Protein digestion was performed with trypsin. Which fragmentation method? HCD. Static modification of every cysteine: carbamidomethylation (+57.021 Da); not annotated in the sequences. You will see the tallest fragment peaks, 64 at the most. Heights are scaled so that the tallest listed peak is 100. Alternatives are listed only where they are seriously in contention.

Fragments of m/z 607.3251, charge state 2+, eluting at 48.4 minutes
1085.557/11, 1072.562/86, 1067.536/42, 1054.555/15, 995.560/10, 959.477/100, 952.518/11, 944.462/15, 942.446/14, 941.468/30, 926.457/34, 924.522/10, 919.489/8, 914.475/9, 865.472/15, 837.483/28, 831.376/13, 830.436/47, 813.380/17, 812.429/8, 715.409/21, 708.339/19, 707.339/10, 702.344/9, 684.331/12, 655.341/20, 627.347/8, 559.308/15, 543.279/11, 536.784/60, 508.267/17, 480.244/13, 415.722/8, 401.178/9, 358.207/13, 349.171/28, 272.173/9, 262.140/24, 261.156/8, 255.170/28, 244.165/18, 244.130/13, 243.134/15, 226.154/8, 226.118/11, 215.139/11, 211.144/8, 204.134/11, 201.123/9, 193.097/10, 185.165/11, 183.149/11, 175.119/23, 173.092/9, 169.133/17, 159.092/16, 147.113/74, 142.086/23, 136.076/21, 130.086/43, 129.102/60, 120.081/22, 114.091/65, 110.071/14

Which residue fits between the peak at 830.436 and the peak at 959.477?
They sit 129.041 apart, and that matches glutamate (E) (residue mass 129.043).

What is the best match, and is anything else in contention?
(ac)-VLEDRPLSDK [very strong, 99%]

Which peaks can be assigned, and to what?
a1 (114.091), y1-H2O (129.102), y1-NH3 (130.086), b1 (142.086), y1 (147.113), int. PL-CO (183.149), int. LS (201.123), int. PL (211.144), int. LE-CO (215.139), int. LE (243.134), y2-H2O (244.130), b2 (255.170), y2 (262.140), y3 (349.171), y6(2+) (358.207), int. EDR (401.178), y7(2+) (415.722), y8(2+) (480.244), y9(2+) (536.784), y5 (559.308), a5 (627.347), b5 (655.341), y6 (715.409), y7-H2O (812.429), y7 (830.436), a7 (837.483), b7 (865.472), y8-H2O (941.468), y8-NH3 (942.446), y8 (959.477), y9-H2O (1054.555), b9 (1067.536), y9 (1072.562)

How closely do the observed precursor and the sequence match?
m/z (calc) = 607.3248; error = +0.5 ppm.

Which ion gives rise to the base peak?
m/z 959.477 is due to y8, that is, the last 8 residues (EDRPLSDK), charge 1+.

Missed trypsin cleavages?
Count: 0.

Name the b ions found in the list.
b1, b2, b5, b7 and b9.